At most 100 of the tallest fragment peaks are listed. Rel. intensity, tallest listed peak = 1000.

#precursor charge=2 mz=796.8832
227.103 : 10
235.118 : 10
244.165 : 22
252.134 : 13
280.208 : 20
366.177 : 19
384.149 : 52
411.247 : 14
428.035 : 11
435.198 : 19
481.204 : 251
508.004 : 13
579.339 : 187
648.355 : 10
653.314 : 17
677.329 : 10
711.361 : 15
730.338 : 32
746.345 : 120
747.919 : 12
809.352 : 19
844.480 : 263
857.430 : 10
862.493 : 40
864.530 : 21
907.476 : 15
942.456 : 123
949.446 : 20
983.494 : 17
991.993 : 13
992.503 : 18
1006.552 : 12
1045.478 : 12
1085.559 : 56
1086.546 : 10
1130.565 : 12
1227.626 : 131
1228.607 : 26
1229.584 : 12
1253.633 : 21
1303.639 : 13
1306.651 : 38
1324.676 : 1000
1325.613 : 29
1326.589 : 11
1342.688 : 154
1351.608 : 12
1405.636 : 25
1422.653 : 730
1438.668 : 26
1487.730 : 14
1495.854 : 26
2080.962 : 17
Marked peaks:
- 252.134: PPG internal
- 280.208: y2
- 366.177: PPGN internal
- 384.149: PGND internal
- 411.247: y3
- 481.204: PPGND internal
- 579.339: y5
- 648.355: y6-98
- 746.345: y6
- 844.480: y8-98
- 942.456: y8
- 1130.565: y11-98
- 1227.626: y12-98
- 1324.676: y13-98
- 1325.613: y12
- 1405.636: y13-17
- 1422.653: y13
Best candidate: AVPPGNDPVS(+79.97)PAMVR(+6.02) (99%)
Modified residues: phosphorylation on S10 and a heavy SILAC label on R15 | Formula: C59[13C]6H108N19O23PS | Calculated mass: 1591.7525 Da | Share of listed intensity explained: 79% | Cleavages seen: 7 of 14 | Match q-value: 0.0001 | From protein: Ubiquitin carboxyl-terminal hydrolase 19 (USP19, O94966)

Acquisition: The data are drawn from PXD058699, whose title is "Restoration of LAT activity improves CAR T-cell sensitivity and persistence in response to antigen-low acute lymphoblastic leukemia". Source organism: Homo sapiens. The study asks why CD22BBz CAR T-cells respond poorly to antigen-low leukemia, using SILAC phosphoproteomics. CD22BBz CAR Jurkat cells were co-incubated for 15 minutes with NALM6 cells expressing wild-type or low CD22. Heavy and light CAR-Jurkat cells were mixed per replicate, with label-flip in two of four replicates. Digestion enzyme: trypsin. Tandem mass spectra were obtained on Q Exactive HF-X. Peaks come from MaxQuant's processed lists, in which most multiply charged fragments are given as 1+.